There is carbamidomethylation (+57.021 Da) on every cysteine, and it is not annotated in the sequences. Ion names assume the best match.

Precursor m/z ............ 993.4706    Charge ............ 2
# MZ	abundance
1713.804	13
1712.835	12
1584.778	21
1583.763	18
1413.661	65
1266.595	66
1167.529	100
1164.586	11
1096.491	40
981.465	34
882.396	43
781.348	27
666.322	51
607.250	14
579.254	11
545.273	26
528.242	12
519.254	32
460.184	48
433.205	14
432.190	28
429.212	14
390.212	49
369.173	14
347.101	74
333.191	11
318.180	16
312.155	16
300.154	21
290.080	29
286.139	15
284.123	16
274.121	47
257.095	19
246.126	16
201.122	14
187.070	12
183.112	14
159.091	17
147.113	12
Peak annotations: 147.11 [y1], 159.09 [imm. W], 183.11 [int. VT-H2O], 187.07 [int. EG], 201.12 [int. VT], 246.13 [a2], 274.12 [b2], 286.14 [int. VAD], 290.08 [int. CE], 300.15 [int. EGL], 318.18 [int. GLF], 333.19 [y2], 347.10 [int. CEG], 390.21 [y3], 432.19 [a4], 433.21 [int. FVAD], 460.18 [b4], 519.25 [y4], 666.32 [y5], 781.35 [y6], 882.40 [y7], 981.47 [y8], 1096.49 [y9], 1167.53 [y10], 1266.60 [y11], 1413.66 [y12], 1583.76 [y14], 1584.78 [y14 isotope]
Putative peptide: LCEGLFVADVTDFEGWK - high, 99%
PTMs: only the fixed ones; Precursor mass error: +1.3 ppm; Explained intensity: 84%; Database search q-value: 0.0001; Precursor neutral mass: 1984.927 Da; Specificity: one end was not made by the enzyme; Stretches of unproven order: L1-C2

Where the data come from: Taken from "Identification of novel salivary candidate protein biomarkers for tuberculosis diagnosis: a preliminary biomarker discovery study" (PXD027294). The sample comes from Homo sapiens. Recorded for this sample: material: saliva. The proteins were cleaved with trypsin. The measurements used Q Exactive as the mass spectrometer and HCD for fragmentation.